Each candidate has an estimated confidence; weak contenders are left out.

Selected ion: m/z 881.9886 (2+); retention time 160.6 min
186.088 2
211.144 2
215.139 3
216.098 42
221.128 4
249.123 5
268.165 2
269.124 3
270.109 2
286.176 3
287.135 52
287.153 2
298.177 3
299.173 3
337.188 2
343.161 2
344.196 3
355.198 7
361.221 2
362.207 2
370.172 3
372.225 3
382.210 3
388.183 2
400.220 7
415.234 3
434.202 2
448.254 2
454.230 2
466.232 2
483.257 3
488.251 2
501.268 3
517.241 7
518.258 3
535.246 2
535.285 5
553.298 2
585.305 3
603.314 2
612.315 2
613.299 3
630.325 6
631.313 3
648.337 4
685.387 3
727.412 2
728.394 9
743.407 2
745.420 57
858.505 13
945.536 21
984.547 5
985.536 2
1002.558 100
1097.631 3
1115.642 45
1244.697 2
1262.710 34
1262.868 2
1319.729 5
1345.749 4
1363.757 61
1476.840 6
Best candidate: TNAITFLGSIPISSSVR 0.99
Modified residues: none | Precursor mass error: +0.1 ppm | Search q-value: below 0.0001
Identified fragments: 361.221 -> y3 +SVR; 448.254 -> y4 +S; 535.285 -> y5 +S; 745.420 -> y7 +PI; 858.505 -> y8 +I; 945.536 -> y9 +S; 1002.558 -> y10 +G; 1115.642 -> y11 +L; 1262.710 -> y12 +F; 1363.757 -> y13 +T; 1476.840 -> y14 +I; 216.098 -> b2 +TN; 287.135 -> b3 +A; 400.220 -> b4 +I; 501.268 -> b5 +T; 648.337 -> b6 +F; 344.196 -> y3-NH3; 518.258 -> y5-NH3; 727.412 -> y7-H2O; 728.394 -> y7-NH3; 984.547 -> y10-H2O; 985.536 -> y10-NH3; 1097.631 -> y11-H2O; 1244.697 -> y12-H2O; 1345.749 -> y13-H2O; 269.124 -> b3-H2O; 270.109 -> b3-NH3; 382.210 -> b4-H2O; 483.257 -> b5-H2O; 630.325 -> b6-H2O; 631.313 -> b6-NH3; 743.407 -> b7-H2O; 372.225 -> a4; 186.088 -> int. NA; 211.144 -> int. IP; 215.139 -> int. IT; 221.128 -> int. TF-CO; 249.123 -> int. TF; 268.165 -> int. AIT-H2O; 286.176 -> int. AIT; 298.177 -> int. SIP; 299.173 -> int. NAI; 355.198 -> int. GSIP; 362.207 -> int. ITF

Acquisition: Source organism: Chlorobaculum tepidum TLS. Peptides were produced with trypsin as the protease. Tandem mass spectra were obtained by HCD.